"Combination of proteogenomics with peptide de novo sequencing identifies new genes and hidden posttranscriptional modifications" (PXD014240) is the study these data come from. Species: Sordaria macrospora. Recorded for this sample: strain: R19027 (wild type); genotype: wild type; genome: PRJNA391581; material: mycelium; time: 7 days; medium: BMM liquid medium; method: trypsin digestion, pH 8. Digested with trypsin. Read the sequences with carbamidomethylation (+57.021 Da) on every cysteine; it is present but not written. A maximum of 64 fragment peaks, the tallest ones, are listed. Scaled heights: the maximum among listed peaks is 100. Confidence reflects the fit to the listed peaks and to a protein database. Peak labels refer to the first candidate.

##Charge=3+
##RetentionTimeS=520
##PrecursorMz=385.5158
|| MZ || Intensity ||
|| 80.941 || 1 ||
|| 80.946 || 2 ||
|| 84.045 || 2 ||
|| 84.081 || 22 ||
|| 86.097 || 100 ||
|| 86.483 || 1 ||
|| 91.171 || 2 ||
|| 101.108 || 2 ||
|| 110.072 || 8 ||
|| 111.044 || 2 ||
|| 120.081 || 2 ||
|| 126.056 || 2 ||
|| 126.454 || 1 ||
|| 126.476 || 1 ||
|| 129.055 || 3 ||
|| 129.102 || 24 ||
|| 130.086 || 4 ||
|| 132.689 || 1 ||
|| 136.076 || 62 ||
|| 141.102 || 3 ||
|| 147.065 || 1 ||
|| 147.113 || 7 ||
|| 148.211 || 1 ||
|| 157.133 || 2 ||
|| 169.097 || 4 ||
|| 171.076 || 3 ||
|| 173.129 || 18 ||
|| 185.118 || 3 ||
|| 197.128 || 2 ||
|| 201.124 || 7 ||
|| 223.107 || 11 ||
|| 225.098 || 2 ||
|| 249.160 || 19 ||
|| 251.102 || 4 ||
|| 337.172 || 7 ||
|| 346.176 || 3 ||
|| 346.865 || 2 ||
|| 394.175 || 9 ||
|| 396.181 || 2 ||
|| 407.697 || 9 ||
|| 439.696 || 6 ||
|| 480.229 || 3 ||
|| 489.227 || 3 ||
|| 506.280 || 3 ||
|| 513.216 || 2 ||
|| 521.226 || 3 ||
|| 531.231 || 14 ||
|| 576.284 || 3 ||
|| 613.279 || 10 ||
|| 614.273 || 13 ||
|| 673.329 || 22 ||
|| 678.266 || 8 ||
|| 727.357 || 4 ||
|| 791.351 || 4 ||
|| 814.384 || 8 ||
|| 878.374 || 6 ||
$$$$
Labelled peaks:
| m/z | ion |
|---|---|
| 147.113 | y1 |
| 394.175 | y3 |
| 531.231 | y4 |
| 678.266 | y5 |
| 791.351 | y6 |
| 396.181 | y6++ |
| 878.374 | y7 |
| 439.696 | y7++ |
| 521.226 | y8++ |
| 129.102 | y1-H2O |
| 130.086 | y1-NH3 |
| 513.216 | y4-H2O |
| 614.273 | y5-CH4SO |
| 727.357 | y6-CH4SO |
| 814.384 | y7-CH4SO |
| 407.697 | y7-CH4SO++ |
| 489.227 | y8-CH4SO++ |
| 346.176 | b3-H2O |
| 249.160 | a2 |
| 173.129 | int SL-CO |
| 201.124 | int SL |
| 223.107 | int YS-CO |
| 225.098 | int HS |
| 251.102 | int YS |
| 84.081 | immonium K-NH3 |
| 86.097 | immonium L/I |
| 101.108 | immonium K |
| 110.072 | immonium H |
| 136.076 | immonium Y |
Top hit: IYSLM[Oxidation]HSCK
Assignment confidence: near certain, 99%
Modified residues: oxidation on M5
Formula: C49H79N13O15S2
Precursor mass error: -0.4 ppm
Explained intensity: 81%
Protein's organism: Sordaria macrospora
Order not fixed by the main ion series: S7-C8